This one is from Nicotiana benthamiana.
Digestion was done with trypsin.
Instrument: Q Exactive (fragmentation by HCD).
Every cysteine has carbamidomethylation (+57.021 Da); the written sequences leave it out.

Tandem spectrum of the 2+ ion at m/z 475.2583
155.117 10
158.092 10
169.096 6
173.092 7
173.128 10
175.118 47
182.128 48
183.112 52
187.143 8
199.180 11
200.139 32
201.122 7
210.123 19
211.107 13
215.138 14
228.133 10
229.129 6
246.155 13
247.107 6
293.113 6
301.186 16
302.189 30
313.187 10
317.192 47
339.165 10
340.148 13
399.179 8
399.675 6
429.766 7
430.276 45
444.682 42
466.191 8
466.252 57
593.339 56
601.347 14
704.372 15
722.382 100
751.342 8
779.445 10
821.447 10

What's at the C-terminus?
It is arginine (R).

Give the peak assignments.
y1-NH3 (158.092); y1 (175.118); a2 (200.139); b2-H2O (210.123); b2-NH3 (211.107); b2 (228.133); y2-NH3 (229.129); y2 (246.155); internal EY (293.113); y3 (317.192); b3-H2O (339.165); b3-NH3 (340.148); y4 (430.276); precursor-H2O++ (466.252); y5 (593.339); y6 (722.382); y7 (821.447)

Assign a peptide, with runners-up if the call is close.
- QVEYLAAR (99%)

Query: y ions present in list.
y1, y2, y3, y4, y5, y6 and y7.

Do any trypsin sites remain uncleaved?
No, none.

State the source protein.
Cell division cycle and apoptosis regulator protein 1 (LOC104220793, A0A1U7VYJ3, Nicotiana sylvestris), residues 236 to 243 (not unique: other genes encoding it, 2).

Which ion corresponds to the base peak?
m/z 722.382 represents y6, namely the last 6 residues (EYLAAR), charge 1+.